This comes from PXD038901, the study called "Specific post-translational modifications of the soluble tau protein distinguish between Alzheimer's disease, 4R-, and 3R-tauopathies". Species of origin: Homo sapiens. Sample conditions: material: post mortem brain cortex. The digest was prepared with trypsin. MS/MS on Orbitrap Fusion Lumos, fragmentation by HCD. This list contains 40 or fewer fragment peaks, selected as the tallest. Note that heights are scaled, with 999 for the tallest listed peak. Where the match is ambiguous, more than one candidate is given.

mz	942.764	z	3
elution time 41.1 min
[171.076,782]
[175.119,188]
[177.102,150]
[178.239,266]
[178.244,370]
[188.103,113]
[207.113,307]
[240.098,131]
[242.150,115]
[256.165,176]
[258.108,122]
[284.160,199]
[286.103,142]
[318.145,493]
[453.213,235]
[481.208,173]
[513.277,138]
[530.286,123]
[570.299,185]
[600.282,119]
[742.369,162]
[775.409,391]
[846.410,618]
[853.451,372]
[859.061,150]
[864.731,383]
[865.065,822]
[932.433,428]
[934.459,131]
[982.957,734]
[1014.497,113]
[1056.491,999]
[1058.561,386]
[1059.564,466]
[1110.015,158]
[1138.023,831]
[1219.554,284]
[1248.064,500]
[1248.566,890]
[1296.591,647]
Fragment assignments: 1056.491 (y19++), 1248.566 (y22++ iso1), 1138.023 (y20++), 865.065 (y23+++ iso1), 982.957 (y18++), 1296.591 (y23++), 846.410 (y15++), 1248.064 (y22++), 318.145 (int(YPG)), 932.433 (y17++), 864.731 (y23+++), 207.113 (a2), 1219.554 (y21++), 175.119 (y1), 481.208 (int(YPGY)), 242.150 (int(QI)), 1014.497 (y9)
Assignment: AYPGYYFTGDGAYRTEGGYYQITGR
Probability: 90%
Mods: none
Matched intensity: 61%
Backbone bonds with an ion: 10 of 24
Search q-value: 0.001
Neutral mass: 2825.270 Da